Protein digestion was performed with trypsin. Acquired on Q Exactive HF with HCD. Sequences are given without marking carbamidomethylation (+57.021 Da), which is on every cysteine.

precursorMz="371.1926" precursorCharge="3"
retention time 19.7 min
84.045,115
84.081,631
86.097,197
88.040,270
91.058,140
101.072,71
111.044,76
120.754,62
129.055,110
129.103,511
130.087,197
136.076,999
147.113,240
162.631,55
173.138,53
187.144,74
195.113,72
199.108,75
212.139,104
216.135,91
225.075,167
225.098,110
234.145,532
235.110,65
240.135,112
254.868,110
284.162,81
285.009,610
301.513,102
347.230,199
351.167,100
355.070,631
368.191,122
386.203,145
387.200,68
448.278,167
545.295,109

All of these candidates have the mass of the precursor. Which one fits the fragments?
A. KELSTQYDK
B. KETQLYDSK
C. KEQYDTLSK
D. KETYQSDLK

Answer C: KEQYDTLSK. Looking at matched b and y ions, we get 1 for A, 2 for B, 5 for C and 1 for D.

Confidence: 99%
Assignments: 136.076 [imm. Y], 84.081 [imm. K-NH3], 234.145 [y2+], 129.103 [y1-H2O+], 88.040 [imm. D], 147.113 [y1+], 347.230 [y3+], 86.097 [imm. L/I], 130.087 [y1-NH3+], 448.278 [y4+], 386.203 [b3+], 368.191 [b3-H2O+], 84.045 [imm. E-H2O], 240.135 [b2-H2O+], 545.295 [y5-H2O+], 216.135 [y2-H2O+], 101.072 [imm. Q]